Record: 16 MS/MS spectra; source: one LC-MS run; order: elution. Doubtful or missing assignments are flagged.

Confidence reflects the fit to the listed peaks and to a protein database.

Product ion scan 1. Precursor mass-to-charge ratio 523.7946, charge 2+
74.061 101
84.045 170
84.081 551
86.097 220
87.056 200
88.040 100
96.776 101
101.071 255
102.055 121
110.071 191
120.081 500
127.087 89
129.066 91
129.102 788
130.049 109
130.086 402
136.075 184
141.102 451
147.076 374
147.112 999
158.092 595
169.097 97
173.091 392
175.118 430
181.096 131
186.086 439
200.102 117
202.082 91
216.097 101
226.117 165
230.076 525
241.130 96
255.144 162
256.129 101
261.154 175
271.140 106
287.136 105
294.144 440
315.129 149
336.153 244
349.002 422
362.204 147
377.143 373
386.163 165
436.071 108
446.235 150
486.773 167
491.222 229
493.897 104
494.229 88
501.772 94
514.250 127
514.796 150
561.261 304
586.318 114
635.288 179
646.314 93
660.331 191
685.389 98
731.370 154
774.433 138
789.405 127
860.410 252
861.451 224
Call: K[Carbamidomethyl]SLAEVTNK
Confidence in the match: more likely than not, 70%
Alternatives: [Carbamidomethyl]-KSLAEVTNK - less likely, 5%
Observed mass: 1045.575 Da
Fragment ions, assuming the first: 74.061 (imm(T)); 84.045 (imm(E-H2O)); 84.081 (imm(K-NH3)); 86.097 (imm(L/I)); 87.056 (imm(N)); 102.055 (imm(E)); 129.102 (y1-H2O); 130.086 (y1-NH3); 147.112 (y1); 255.144 (b2-H2O); 256.129 (b2-NH3); 261.154 (y2); 362.204 (y3); 586.318 (b5); 685.389 (b6); 774.433 (y7)

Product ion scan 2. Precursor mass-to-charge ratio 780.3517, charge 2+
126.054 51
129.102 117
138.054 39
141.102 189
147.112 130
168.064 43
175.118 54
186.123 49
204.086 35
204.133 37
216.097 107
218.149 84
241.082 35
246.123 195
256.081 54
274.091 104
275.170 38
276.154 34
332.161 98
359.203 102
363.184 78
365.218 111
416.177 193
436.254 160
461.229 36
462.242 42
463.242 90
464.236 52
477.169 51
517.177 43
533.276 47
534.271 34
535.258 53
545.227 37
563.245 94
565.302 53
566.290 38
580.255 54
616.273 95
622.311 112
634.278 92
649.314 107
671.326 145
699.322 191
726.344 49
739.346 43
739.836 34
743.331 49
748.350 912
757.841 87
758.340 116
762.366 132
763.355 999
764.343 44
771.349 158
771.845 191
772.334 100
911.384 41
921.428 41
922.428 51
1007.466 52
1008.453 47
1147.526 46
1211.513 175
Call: K[Carbamidomethyl]YGM[Oxidation]GSVDNATSEK
Confidence in the match: about even, 50%
Alternatives: [Carbamidomethyl]-KYGM[Oxidation]GSVDNATSEK - less likely, 35%
Observed mass: 1558.689 Da
Fragment ions, assuming the first: 129.102 (y1-H2O); 147.112 (y1); 276.154 (y2); 332.161 (b2-NH3); 363.184 (y3); 464.236 (y4); 634.278 (b12-NH3++); 649.314 (y6); 748.350 (parent-CH4SO++); 764.343 (y7); 771.349 (parent-H2O++); 771.845 (parent-NH3++); 911.384 (b8); 1007.466 (y10); 1211.513 (y12)

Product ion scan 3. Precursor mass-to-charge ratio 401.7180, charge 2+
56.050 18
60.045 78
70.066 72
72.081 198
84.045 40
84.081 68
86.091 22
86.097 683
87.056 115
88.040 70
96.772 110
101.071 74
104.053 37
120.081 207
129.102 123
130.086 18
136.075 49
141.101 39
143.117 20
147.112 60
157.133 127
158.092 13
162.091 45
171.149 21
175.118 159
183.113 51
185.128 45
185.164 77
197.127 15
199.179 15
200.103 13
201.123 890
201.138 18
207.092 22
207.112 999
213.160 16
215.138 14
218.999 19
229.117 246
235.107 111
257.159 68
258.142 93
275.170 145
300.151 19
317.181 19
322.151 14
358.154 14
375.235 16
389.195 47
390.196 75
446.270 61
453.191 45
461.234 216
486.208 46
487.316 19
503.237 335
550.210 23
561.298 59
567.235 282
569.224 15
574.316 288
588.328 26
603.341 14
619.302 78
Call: DLLAN[Deamidated]QK
Confidence in the match: almost certain, 99%
Alternatives: none close
Observed mass: 801.421 Da
Fragment ions: 84.045 (imm(Q-NH3)); 84.081 (imm(K-NH3)); 86.097 (imm(L/I)); 88.040 (a1); 101.071 (imm(Q)); 129.102 (y1-H2O); 130.086 (y1-NH3); 147.112 (y1); 201.123 (a2); 229.117 (b2); 257.159 (y2-H2O); 258.142 (y2-NH3); 275.170 (y2); 300.151 (int. LAN[Deamidated]); 390.196 (y3); 461.234 (y4); 574.316 (y5)

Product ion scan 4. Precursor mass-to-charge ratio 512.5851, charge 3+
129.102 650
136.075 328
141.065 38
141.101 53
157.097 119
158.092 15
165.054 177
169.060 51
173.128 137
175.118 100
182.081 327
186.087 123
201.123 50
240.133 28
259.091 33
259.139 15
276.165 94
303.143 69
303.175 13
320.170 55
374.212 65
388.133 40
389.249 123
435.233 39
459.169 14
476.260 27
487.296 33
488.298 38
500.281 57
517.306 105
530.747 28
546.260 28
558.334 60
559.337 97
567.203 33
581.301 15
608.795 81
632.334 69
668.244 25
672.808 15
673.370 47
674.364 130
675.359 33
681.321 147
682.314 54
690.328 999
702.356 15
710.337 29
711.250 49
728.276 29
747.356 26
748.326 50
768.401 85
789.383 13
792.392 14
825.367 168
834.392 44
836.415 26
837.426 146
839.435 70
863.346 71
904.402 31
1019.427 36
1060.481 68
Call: GLYKPS[Formyl]DDDQLTR
Confidence in the match: less likely, 20%
Alternatives: [Formyl]-GLYKPSDDDQLTR - less likely, 10%
Observed mass: 1534.733 Da
Fragment ions, assuming the first: 136.075 (imm(Y)); 158.092 (y1-NH3); 175.118 (y1); 259.139 (y2-NH3); 276.165 (y2); 389.249 (y3); 500.281 (y4-NH3); 517.306 (y4); 632.334 (y5); 747.356 (y6); 789.383 (b7); 904.402 (b8); 1019.427 (b9)

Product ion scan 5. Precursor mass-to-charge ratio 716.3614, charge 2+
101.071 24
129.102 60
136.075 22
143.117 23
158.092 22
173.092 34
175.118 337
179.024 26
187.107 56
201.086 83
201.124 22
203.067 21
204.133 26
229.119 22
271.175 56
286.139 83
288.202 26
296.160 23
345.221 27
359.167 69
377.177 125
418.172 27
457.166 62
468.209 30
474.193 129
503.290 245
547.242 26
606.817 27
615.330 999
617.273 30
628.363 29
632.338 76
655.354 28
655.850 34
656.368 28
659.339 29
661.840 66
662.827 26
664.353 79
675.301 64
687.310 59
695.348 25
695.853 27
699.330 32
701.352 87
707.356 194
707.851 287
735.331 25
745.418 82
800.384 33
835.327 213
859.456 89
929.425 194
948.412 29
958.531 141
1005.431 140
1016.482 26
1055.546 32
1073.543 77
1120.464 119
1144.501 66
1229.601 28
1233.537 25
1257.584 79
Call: unidentified
Observed mass: 1430.708 Da

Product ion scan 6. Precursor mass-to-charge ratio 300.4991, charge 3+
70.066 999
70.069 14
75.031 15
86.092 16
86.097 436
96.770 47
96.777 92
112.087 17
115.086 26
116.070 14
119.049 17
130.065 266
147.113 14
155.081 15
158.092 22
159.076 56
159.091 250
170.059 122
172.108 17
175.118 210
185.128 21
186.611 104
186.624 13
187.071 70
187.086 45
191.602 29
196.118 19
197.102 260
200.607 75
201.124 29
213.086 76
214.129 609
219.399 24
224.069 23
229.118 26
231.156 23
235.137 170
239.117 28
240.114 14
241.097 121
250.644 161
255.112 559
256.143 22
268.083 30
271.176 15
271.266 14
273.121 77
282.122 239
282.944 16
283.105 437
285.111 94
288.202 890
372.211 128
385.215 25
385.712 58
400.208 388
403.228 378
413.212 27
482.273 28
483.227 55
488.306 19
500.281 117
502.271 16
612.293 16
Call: GRWPDLR
Confidence in the match: highly likely, 95%
Alternatives: none close
Observed mass: 898.475 Da
Fragment ions: 70.066 (imm(P)); 86.097 (imm(L/I)); 112.087 (imm(R-NH3)); 158.092 (y1-NH3); 159.091 (imm(W)); 175.118 (y1); 191.602 (b3-H2O++); 196.118 (b2-H2O); 197.102 (b2-NH3); 200.607 (b3++); 201.124 (int. DL-CO); 213.086 (int. PD); 214.129 (b2); 229.118 (int. DL); 250.644 (y4++); 271.176 (y2-NH3); 288.202 (y2); 372.211 (a3); 385.215 (y3-H2O); 400.208 (b3); 403.228 (y3); 482.273 (y4-H2O); 500.281 (y4)

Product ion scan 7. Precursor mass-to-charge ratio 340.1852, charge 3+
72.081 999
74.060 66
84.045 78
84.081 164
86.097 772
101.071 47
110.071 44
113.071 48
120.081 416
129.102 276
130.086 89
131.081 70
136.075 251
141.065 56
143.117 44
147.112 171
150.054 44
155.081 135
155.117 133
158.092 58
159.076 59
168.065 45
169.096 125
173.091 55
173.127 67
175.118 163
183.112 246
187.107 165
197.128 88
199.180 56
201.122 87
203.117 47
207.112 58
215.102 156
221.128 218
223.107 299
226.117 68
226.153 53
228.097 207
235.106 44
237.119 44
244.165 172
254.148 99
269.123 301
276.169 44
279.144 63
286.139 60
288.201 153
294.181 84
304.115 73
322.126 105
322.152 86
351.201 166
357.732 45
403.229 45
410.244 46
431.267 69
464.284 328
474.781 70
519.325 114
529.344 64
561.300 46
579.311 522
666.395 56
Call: SYTFFKPK isolated at M+1
Confidence in the match: about even, 60%
Alternatives: none close
Observed mass: 1017.534 Da (M+1 peak)
Fragment ions: 74.060 (y1++); 84.081 (imm(K-NH3)); 120.081 (imm(F)); 129.102 (y1-H2O); 130.086 (y1-NH3); 136.075 (imm(Y)); 147.112 (y1); 223.107 (a2); 226.153 (y2-H2O); 244.165 (y2); 519.325 (y4); 666.395 (y5)

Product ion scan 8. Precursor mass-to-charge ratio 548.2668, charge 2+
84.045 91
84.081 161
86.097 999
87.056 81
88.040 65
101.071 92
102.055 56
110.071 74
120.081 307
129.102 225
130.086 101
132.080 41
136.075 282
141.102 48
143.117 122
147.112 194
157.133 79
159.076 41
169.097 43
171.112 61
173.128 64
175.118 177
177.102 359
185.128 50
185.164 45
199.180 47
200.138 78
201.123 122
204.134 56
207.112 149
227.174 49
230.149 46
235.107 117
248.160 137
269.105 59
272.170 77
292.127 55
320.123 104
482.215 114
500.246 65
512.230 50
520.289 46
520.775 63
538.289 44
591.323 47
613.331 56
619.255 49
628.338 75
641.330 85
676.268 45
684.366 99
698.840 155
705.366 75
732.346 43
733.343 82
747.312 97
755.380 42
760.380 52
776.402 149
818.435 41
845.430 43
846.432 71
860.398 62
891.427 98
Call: [Carbamidomethyl]-FDANATFPR
Confidence in the match: less likely, 35%
Alternatives: none close
Observed mass: 1094.519 Da
Fragment ions: 87.056 (imm(N)); 88.040 (imm(D)); 120.081 (imm(F)); 175.118 (y1); 177.102 (a1); 272.170 (y2); 292.127 (a2); 320.123 (b2); 520.289 (y4); 591.323 (y5); 705.366 (y6); 776.402 (y7); 891.427 (y8)

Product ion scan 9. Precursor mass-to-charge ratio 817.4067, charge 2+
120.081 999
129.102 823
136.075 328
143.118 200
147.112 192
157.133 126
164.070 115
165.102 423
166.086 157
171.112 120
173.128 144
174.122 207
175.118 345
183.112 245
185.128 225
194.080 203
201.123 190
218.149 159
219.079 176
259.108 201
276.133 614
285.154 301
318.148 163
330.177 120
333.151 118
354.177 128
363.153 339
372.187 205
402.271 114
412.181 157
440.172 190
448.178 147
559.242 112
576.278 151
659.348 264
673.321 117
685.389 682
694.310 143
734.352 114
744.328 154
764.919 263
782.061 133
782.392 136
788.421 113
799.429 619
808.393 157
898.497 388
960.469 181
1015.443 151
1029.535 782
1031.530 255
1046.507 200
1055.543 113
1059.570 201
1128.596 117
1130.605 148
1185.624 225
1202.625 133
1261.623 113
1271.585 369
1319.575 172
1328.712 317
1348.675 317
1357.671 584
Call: FQGDGVMVNPGEAIAK isolated at M+1
Confidence in the match: almost certain, 99%
Alternatives: none close
Observed mass: 1632.799 Da (M+1 peak)
Fragment ions: 120.081 (imm(F)); 129.102 (y1-H2O); 147.112 (y1); 201.123 (y2-NH3); 218.149 (y2); 259.108 (b2-NH3); 276.133 (b2); 333.151 (b3); 402.271 (y4); 448.178 (b4); 685.389 (y7); 782.392 (y8-NH3); 799.429 (y8); 808.393 (parent-NH3++); 898.497 (y9); 1029.535 (y10); 1128.596 (y11); 1185.624 (y12); 1357.671 (y14)

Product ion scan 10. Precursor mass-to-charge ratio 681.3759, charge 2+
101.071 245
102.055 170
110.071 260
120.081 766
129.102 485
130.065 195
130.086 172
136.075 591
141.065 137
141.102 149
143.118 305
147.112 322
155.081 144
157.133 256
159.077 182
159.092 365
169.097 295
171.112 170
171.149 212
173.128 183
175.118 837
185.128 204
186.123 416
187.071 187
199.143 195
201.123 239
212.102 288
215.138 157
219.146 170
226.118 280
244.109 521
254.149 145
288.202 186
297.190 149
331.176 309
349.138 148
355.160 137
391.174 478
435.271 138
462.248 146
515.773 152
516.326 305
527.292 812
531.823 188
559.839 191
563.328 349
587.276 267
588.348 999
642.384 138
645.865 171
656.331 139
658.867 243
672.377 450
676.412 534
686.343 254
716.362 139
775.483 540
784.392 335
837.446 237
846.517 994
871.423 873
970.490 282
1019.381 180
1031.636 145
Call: ADGSK[Carbamidomethyl]AVIQFLR
Confidence in the match: more likely than not, 75%
Alternatives: none close
Observed mass: 1360.737 Da
Fragment ions: 101.071 (imm(Q)); 120.081 (imm(F)); 159.077 (a2); 175.118 (y1); 187.071 (b2); 288.202 (y2); 435.271 (y3); 516.326 (y8++); 559.839 (y9++); 563.328 (y4); 587.276 (b6); 588.348 (y10++); 645.865 (y11++); 672.377 (parent-H2O++); 676.412 (y5); 686.343 (b7); 775.483 (y6); 846.517 (y7); 1031.636 (y8)

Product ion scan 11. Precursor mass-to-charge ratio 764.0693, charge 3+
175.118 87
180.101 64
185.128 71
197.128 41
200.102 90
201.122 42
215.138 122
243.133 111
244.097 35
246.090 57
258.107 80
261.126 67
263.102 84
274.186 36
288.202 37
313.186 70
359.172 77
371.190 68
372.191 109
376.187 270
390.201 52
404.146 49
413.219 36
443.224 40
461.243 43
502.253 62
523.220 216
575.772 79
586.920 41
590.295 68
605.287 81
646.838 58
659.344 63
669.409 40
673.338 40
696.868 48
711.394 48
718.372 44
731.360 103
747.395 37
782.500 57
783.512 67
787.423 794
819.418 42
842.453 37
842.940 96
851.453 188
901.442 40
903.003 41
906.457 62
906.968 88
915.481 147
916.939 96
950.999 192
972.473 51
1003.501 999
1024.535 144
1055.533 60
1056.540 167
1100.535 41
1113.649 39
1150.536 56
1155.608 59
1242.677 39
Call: ELFAQQPALISPGGNAYTSR[Methyl]R
Confidence in the match: less likely, 35%
Alternatives: none close
Observed mass: 2289.186 Da
Fragment ions: 175.118 (y1); 215.138 (a2); 243.133 (b2); 372.191 (b3-H2O); 390.201 (b3); 443.224 (b4-H2O); 461.243 (b4); 590.295 (y11++); 646.838 (y12++); 787.423 (y15++); 842.453 (y16-H2O++); 842.940 (y16-NH3++); 851.453 (y16++); 906.968 (y17-NH3++); 915.481 (y17++); 950.999 (y18++); 1024.535 (y19++)

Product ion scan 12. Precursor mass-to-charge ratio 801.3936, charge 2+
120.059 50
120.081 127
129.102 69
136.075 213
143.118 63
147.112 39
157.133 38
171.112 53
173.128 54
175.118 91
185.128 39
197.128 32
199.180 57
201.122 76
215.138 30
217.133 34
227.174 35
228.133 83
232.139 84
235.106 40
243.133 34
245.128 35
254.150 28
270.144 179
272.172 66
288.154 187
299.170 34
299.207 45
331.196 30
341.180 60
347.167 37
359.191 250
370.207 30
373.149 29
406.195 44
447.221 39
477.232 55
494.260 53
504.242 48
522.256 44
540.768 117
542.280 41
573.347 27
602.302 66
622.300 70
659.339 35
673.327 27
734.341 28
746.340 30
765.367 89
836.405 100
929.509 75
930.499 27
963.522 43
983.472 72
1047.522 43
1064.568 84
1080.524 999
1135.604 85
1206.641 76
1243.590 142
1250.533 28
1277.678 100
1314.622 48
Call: SSLAYPFAYGC[Carbamidomethyl]IPR
Confidence in the match: almost certain, 99%
Alternatives: none close
Observed mass: 1600.773 Da
Fragment ions: 120.081 (imm(F)); 136.075 (imm(Y)); 157.133 (int. LA-CO); 173.128 (int. SL-CO); 175.118 (y1); 185.128 (int. LA); 201.122 (int. SL); 217.133 (int. PF-CO); 235.106 (int. AY); 245.128 (int. PF); 270.144 (b3-H2O); 272.172 (y2); 288.154 (b3); 331.196 (a4); 341.180 (b4-H2O); 359.191 (b4); 494.260 (a5); 504.242 (b5-H2O); 522.256 (b5); 540.768 (y9++); 602.302 (y5); 622.300 (y10++); 765.367 (y6); 836.405 (y7); 983.472 (y8); 1080.524 (y9); 1243.590 (y10); 1314.622 (y11)

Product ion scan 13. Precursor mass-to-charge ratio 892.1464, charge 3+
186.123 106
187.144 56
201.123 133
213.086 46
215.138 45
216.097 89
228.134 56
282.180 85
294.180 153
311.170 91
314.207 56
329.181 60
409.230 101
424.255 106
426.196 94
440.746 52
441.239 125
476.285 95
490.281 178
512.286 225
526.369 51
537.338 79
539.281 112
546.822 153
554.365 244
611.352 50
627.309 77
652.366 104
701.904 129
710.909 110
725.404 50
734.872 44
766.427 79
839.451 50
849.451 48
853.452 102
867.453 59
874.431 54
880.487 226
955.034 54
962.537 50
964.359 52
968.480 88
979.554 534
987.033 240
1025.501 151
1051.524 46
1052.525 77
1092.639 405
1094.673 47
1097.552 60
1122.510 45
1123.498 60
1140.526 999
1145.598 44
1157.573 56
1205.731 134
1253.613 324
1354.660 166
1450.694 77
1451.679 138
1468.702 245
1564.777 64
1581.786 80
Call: TVLASNDPPTAVLNAEQIM[Oxidation]GLLPHR isolated at M+1
Confidence in the match: about even, 50%
Alternatives: none close
Observed mass: 2673.417 Da (M+1 peak)
Fragment ions: 201.123 (b2); 314.207 (b3); 409.230 (y3); 839.451 (y7); 955.034 (y18-CH4SO++); 987.033 (y18++)

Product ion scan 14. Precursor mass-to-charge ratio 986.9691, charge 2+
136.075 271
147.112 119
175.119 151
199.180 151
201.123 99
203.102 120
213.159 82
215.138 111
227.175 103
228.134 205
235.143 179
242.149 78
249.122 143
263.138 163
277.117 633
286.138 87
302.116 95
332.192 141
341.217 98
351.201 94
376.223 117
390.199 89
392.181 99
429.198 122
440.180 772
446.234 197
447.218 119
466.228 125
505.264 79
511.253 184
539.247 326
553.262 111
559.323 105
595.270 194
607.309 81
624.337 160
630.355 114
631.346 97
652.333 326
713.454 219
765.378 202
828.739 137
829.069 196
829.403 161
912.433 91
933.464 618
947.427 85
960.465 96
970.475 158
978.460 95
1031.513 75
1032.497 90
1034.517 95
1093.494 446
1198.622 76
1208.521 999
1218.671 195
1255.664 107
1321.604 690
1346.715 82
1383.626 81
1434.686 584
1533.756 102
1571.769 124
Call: unassigned
Observed mass: 1971.924 Da

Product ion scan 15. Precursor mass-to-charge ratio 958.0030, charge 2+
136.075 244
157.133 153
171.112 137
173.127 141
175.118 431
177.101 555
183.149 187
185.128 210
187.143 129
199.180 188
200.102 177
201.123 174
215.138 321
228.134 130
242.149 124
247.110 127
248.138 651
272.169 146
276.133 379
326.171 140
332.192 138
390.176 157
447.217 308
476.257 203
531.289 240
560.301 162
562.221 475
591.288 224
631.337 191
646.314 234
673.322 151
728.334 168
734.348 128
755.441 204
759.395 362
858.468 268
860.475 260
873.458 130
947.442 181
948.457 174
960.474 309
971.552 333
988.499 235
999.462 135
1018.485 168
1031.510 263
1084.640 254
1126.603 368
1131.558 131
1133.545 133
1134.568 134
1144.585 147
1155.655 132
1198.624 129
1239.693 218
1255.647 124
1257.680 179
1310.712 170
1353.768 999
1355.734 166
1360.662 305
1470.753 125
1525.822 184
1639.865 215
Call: [Carbamidomethyl]-FANGDPTALLVIDNELR
Confidence in the match: more likely than not, 75%
Alternatives: none close
Observed mass: 1913.991 Da
Fragment ions: 157.133 (int. AL-CO); 175.118 (y1); 177.101 (a1); 185.128 (int. AL); 248.138 (a2); 276.133 (b2); 390.176 (b3); 531.289 (y4); 562.221 (b5); 646.314 (y5); 759.395 (y6); 858.468 (y7); 971.552 (y8); 1084.640 (y9); 1155.655 (y10); 1239.693 (y11-NH3); 1353.768 (y12); 1525.822 (y14); 1639.865 (y15)

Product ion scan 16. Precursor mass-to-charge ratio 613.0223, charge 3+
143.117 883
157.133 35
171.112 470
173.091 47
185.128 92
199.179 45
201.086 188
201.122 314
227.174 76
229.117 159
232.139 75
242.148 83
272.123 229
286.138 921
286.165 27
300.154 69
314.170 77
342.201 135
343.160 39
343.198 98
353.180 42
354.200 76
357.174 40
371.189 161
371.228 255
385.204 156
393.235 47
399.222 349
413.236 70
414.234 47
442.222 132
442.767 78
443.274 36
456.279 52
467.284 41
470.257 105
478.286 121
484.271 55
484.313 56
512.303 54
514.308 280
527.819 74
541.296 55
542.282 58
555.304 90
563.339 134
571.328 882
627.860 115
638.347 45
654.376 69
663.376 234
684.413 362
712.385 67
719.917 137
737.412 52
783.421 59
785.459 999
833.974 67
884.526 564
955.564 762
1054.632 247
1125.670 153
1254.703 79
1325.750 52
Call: GIDILAEAVAVTLGPK[Carbamidomethyl]GR
Confidence in the match: more likely than not, 70%
Alternatives: none close
Observed mass: 1836.045 Da
Fragment ions: 143.117 (a2); 157.133 (int. LA-CO); 171.112 (b2); 173.091 (int. AE-CO); 185.128 (int. LA); 199.179 (int. IL-CO); 201.086 (int. AE); 201.122 (int. VT); 227.174 (int. IL); 229.117 (int. ID); 232.139 (y2); 242.148 (int. AVA); 272.123 (int. AEA); 286.138 (b3); 286.165 (y5++); 300.154 (int. EAV); 314.170 (int. LAE); 342.201 (int. IDI); 371.189 (int. AEAV); 371.228 (a4); 385.204 (int. LAEA); 393.235 (y7++); 399.222 (b4); 413.236 (int. DILA); 442.767 (y8++); 478.286 (y9++); 484.313 (a5); 512.303 (b5); 514.308 (y4); 527.819 (y10++); 563.339 (y11++); 571.328 (y5); 627.860 (y12++); 654.376 (y13-H2O++); 663.376 (y13++); 684.413 (y6); 712.385 (b7); 719.917 (y14++); 783.421 (b8); 785.459 (y7); 833.974 (y16++); 884.526 (y8); 955.564 (y9); 1054.632 (y10); 1125.670 (y11); 1254.703 (y12); 1325.750 (y13)

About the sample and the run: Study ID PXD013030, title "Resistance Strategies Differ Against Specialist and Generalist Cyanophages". Sample conditions: organism: Synechococcus; treatment: cyanophage infection. Peptides were produced with trypsin as the protease. Mass spectrometer Q Exactive, fragmentation HCD.